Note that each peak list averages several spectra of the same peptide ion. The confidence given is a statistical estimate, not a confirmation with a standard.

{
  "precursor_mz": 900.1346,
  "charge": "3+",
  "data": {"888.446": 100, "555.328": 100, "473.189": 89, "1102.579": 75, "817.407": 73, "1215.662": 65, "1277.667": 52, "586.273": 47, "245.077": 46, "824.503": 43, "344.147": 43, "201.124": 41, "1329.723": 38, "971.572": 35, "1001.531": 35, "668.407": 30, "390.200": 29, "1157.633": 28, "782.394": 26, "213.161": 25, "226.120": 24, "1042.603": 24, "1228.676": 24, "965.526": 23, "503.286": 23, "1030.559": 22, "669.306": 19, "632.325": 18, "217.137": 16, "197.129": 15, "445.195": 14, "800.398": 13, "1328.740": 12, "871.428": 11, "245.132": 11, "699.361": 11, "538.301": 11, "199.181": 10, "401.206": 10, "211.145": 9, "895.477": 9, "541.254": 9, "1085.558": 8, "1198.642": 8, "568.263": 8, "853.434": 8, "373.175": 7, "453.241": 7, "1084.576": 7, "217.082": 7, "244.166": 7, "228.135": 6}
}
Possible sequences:
* DKLQAGERDLDEIITIAGQELNEK (prob. 0.90)
PTMs: none
Chemical formula: C114H192N32O43
Calculated monoisotopic mass: 2697.3821 Da
Matched intensity: 44%
Protein match: Pantothenate synthetase (panC, P31663)
Order not fixed by the main ion series: D1-E12, G18-Q19, N22-K24
Peak labels: 226.120 [b2-H2O]; 344.147 [int(DLD)]; 373.175 [y3-NH3]; 390.200 [y3]; 473.189 [int(DLDE)]; 503.286 [y4]; 538.301 [b5-H2O]; 632.325 [y5]; 817.407 [y7]; 888.446 [y8]; 1001.531 [y9]; 1084.576 [y10-H2O]; 1085.558 [y10-NH3]; 1102.579 [y10]; 1198.642 [y11-NH3]; 1215.662 [y11]; 1328.740 [y12]

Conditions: The biological source of the sample is Escherichia coli. Fragmentation was done with HCD.